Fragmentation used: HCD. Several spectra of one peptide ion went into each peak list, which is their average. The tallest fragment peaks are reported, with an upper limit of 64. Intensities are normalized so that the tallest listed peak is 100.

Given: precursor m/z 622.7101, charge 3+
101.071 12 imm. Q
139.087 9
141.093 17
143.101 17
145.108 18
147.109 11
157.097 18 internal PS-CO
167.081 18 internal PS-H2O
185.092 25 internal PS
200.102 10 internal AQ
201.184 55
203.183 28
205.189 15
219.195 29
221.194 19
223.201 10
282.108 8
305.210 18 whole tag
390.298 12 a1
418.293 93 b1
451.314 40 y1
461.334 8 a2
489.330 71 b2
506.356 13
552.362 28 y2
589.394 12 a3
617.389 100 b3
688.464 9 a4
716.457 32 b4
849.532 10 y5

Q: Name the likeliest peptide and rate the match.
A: (itraq8)-LAQVVSDPSLTK(itraq8)
Probability: 99%
Runners-up: none in contention